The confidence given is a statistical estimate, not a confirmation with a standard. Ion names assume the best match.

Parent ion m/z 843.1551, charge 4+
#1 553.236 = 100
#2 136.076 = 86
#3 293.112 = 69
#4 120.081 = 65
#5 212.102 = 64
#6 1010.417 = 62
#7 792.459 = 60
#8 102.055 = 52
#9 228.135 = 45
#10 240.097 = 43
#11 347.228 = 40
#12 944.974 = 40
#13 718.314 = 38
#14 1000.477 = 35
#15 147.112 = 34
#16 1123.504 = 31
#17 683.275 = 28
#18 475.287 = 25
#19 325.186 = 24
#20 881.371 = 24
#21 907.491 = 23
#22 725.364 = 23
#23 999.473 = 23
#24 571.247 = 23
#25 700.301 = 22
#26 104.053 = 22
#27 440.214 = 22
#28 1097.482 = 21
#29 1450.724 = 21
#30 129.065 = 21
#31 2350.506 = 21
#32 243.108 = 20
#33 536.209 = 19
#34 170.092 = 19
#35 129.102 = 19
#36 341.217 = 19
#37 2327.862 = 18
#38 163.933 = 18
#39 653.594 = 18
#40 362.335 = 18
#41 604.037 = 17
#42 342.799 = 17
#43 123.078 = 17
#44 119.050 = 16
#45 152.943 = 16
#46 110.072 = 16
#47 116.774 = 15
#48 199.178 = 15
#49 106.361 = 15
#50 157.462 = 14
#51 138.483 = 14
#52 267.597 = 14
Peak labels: 102.055 = a1 | 104.053 = immonium M | 120.081 = immonium F | 129.102 = y1-H2O | 136.076 = immonium Y | 147.112 = y1 | 212.102 = int(PN) | 228.135 = int(LN) | 240.097 = b2-H2O | 243.108 = int(QN) | 293.112 = int(YE) | 325.186 = int(PNL) | 341.217 = int(ILN) | 347.228 = y3 | 440.214 = int(PNLN(+0.98)) | 475.287 = y4 | 553.236 = b5-H2O | 571.247 = b5 | 700.301 = b6-H2O | 718.314 = b6 | 725.364 = y12++ | 792.459 = y7 | 881.371 = b7 | 907.491 = y8 | 944.974 = y16++ | 1010.417 = b8 | 1123.504 = b9
Best hit: EQQNAFYEILNMPNLN(+0.98)EEQRN(+0.98)GFIQSLK
Confidence: weak
Competing matches: EQQNAFYEILNMPN(+0.98)LNEEQRN(+0.98)GFIQSLK - very weak
The fragments leave the site open.
Precursor neutral mass: 3368.591 Da

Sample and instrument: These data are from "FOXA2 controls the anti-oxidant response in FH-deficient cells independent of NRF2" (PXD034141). The sample was obtained from Mus musculus. The proteins were cleaved with trypsin. Fragmentation by HCD; spectra measured on Q Exactive HF.